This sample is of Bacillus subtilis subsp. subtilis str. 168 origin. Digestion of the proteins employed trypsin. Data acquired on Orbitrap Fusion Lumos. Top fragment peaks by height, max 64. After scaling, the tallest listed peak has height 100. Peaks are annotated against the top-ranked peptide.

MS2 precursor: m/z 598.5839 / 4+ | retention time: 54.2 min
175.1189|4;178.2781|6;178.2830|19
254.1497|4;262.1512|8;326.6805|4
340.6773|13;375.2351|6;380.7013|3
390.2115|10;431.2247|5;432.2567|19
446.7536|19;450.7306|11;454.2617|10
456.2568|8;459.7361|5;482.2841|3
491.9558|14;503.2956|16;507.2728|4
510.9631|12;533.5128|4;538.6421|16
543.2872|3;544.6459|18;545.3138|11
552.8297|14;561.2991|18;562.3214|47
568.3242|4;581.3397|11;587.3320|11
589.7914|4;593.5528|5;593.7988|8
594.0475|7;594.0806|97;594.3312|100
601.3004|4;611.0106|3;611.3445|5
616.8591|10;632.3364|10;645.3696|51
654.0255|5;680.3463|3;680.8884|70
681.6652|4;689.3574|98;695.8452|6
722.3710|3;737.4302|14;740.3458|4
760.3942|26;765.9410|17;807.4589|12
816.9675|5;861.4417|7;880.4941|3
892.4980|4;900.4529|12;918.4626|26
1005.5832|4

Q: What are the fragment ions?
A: y1 (175.1189) | y2 (262.1512) | b6^2 (340.6773) | y3 (375.2351) | y8^2 (380.7013) | b7^2 (390.2115) | y9^2 (431.2247) | y4 (432.2567) | b8^2 (446.7536) | y10-H2O^2 (450.7306) | b14^3 (454.2617) | b4 (456.2568) | y10^2 (459.7361) | b15^3 (491.9558) | b9^2 (503.2956) | y11-H2O^2 (507.2728) | b16^3 (510.9631) | b5 (543.2872) | b17^3 (544.6459) | b10^2 (552.8297) | y5 (561.2991) | b18^3 (568.3242) | b11^2 (581.3397) | b19^3 (587.3320) | precursor-H2O^4 (594.0806) | precursor-NH3^4 (594.3312) | b20^3 (611.0106) | b20^3 M+1 (611.3445) | b12^2 (616.8591) | y6 (632.3364) | b13^2 (645.3696) | b21^3 (654.0255) | b6 (680.3463) | b14^2 (680.8884) | y7 (689.3574) | b15^2 (737.4302) | y8 (760.3942) | b16^2 (765.9410) | b17-H2O^2 (807.4589) | y9 (861.4417) | b19^2 (880.4941) | b8 (892.4980) | y10-H2O (900.4529) | y10 (918.4626) | b9 (1005.5832)

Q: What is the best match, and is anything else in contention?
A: RLADSHVLIVGAGALGTAGAEGLSR (confidence 0.99)

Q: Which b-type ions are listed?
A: b4, b5, b6, b7, b8, b9, b10, b11, b12, b13, b14, b15, b16, b17, b18, b19, b20 and b21.

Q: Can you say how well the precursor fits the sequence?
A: Calc. m/z 598.5830, error +1.5 ppm.